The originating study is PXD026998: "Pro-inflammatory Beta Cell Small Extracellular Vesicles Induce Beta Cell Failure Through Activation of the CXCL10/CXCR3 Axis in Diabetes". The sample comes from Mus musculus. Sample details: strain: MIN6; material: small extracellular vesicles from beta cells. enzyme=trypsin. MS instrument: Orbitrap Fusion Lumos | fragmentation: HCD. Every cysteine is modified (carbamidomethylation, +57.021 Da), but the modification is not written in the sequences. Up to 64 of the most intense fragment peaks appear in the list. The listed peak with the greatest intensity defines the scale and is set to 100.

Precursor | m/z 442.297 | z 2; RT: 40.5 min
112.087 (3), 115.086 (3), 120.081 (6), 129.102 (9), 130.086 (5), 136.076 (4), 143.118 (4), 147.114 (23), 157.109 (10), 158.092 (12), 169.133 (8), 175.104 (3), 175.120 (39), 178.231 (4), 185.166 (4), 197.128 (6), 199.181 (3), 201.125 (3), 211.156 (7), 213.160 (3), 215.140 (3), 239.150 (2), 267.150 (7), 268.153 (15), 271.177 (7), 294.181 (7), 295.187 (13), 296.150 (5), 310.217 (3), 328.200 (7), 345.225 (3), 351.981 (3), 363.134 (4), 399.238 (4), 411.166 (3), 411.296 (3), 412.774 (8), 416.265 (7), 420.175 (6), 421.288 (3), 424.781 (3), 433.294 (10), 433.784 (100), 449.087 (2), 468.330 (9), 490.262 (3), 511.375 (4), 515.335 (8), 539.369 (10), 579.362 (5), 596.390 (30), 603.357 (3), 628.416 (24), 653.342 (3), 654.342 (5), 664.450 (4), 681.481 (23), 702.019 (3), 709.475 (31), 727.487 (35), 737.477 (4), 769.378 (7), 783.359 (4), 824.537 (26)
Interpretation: RVLVAGLR
Est. probability: 99%
PTMs: none
Calculated mass: 882.5763 Da
Explained intensity: 63%
Bonds covered: 7 of 7
Source protein: LOC72520 protein (LOC72520, Q811J2)
Neutral mass: 882.579 Da
Stretches of unproven order: none
Peak annotations:
| m/z | ion |
|---|---|
| 112.087 | imm R-NH3 |
| 157.109 | y1-H2O |
| 158.092 | y1-NH3 |
| 175.120 | y1 |
| 185.166 | internal-VL-CO |
| 213.160 | internal-VL |
| 239.150 | b2-NH3 |
| 271.177 | y2-NH3 |
| 328.200 | y3-NH3 |
| 345.225 | y3 |
| 399.238 | y4-NH3 |
| 416.265 | y4 |
| 433.294 | parent-H2O^2 |
| 433.784 | parent-NH3^2 |
| 468.330 | b4 |
| 511.375 | a5 |
| 515.335 | y5 |
| 539.369 | b5 |
| 579.362 | b6-NH3 |
| 596.390 | b6 |
| 628.416 | y6 |
| 681.481 | a7 |
| 709.475 | b7 |
| 727.487 | y7 |